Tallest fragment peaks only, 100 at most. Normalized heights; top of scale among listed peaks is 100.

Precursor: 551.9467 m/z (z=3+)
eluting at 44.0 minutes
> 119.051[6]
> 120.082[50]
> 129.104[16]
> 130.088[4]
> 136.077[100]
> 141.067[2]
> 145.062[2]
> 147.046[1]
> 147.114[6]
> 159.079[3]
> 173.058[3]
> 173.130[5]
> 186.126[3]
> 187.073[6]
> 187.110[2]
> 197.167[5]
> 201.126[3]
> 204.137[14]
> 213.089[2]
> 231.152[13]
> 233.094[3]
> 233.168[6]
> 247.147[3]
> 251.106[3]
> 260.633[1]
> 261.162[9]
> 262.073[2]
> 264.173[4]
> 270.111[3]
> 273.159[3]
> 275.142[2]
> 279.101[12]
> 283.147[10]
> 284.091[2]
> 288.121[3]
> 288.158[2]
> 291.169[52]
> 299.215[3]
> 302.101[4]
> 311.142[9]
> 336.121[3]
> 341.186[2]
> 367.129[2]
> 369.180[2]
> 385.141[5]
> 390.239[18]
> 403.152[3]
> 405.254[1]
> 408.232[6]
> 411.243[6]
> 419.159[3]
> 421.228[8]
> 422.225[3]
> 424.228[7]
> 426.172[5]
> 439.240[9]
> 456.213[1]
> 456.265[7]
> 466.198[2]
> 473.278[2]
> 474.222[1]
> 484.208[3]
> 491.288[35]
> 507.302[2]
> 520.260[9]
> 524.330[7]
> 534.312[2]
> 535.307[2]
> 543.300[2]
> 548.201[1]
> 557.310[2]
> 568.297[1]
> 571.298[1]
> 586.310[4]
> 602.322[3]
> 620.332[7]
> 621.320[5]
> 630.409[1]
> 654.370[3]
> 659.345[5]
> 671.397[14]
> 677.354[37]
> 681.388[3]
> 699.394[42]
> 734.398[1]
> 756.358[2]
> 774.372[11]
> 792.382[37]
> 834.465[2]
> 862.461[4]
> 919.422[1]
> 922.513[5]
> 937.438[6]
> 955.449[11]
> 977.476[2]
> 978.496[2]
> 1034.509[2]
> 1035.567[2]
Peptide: KYFLFYDGETVSGK (prob. 0.99)
PTMs: none | Theoretical neutral mass: 1652.8086 Da | Error: +5.8 ppm | Neutral mass: 1652.818 Da
Assignments: 120.08 is imm. F, 129.10 is y1-H2O, 130.09 is y1-NH3, 136.08 is imm. Y, 145.06 is int(SG), 147.11 is y1, 159.08 is int(GE-CO), 173.06 is int(DG), 173.13 is int(TV-CO), 186.13 is y2-H2O, 187.07 is int(GE), 187.11 is y2-NH3, 201.13 is int(TV), 204.14 is y2, 233.17 is int(FL-CO), 251.11 is int(YD-CO), 261.16 is int(FL), 264.17 is a2, 270.11 is int(GET-H2O), 273.16 is y3-H2O, 275.14 is b2-NH3, 279.10 is int(YD), 283.15 is int(YF-CO), 284.09 is int(DGE-H2O), 288.12 is int(GET), 288.16 is int(TVS), 291.17 is y3, 302.10 is int(DGE), 311.14 is int(YF), 336.12 is int(YDG), 390.24 is y4, 403.15 is int(DGET), 408.23 is int(FLF), 411.24 is a3, 421.23 is b3-H2O, 424.23 is int(YFL), 426.17 is int(FYD), 439.24 is b3, 473.28 is y5-H2O, 491.29 is y5, 534.31 is b4-H2O, 571.30 is int(YFLF), 602.32 is y6-H2O, 620.33 is y6, 659.35 is y7-H2O, 671.40 is a5, 677.35 is y7, 681.39 is b5-H2O, 699.39 is b5, 774.37 is y8-H2O, 792.38 is y8, 834.47 is a6, 862.46 is b6, 937.44 is y9-H2O, 955.45 is y9, 1034.51 is b8

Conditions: The sample derives from Homo sapiens. Precursors were fragmented using HCD.